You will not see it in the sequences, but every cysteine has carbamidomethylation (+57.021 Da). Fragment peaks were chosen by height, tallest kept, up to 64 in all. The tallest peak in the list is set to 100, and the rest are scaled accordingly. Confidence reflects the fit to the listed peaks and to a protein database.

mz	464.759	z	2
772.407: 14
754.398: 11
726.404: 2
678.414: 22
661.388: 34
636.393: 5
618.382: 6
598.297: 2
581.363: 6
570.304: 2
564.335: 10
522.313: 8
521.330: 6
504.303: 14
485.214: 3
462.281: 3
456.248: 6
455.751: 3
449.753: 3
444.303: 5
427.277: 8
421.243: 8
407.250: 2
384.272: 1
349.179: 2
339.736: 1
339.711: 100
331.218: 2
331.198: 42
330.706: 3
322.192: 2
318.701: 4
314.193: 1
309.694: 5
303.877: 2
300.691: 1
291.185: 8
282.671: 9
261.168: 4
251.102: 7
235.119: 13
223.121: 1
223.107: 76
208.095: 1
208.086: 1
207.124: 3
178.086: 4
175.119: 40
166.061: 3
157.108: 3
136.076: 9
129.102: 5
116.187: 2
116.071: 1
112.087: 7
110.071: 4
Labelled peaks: y_1+ at 175.119, y_2+ at 331.218, y_3+ at 444.303, y_4+ at 581.363, y_4++ at 291.185, y_5+ at 678.414, y_5++ at 339.711, y_6++ at 421.243, b_2+ at 251.102, b_4+ at 485.214, b_5+ at 598.297, b_6+ at 754.398, y_1-H2O+ at 157.108, y_2-NH3+ at 314.193, y_3-NH3+ at 427.277, y_4-NH3+ at 564.335, y_4-NH3++ at 282.671, y_5-NH3+ at 661.388, y_5-NH3++ at 331.198, a_2+ at 223.107, a_5+ at 570.304, a_6+ at 726.404, parent-H2O++ at 455.751, parent-NH3++ at 456.248, int(PH-CO) at 207.124, int(PH) at 235.119, int(HLR) at 407.250, int(PHLR) at 504.303, Imm-H at 110.071, Imm-R-NH3 at 112.087, Imm-Y at 136.076
Proposed peptides:
1. SYPHLRR (99%)
Mods: none | Formula: C41H65N15O10 | Monoisotopic mass: 927.5039 Da | Share of listed intensity explained: 84% | Backbone bonds with an ion: 6 of 6 | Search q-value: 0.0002 | Protein: Annexin A6 (ANXA6, P08133) | Position in protein: 555-561 | Taxon: Homo sapiens | Order not fixed by the main ion series: none

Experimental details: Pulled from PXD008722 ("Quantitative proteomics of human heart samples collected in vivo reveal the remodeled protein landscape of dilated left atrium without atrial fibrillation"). The sample under study is from Homo sapiens. Experimental condition: material: right atrium biopsy; clinical group: mitral valve regurgitation; fraction: 9. Protein cleavage by trypsin. The measurements used Q Exactive as the mass spectrometer and HCD for fragmentation.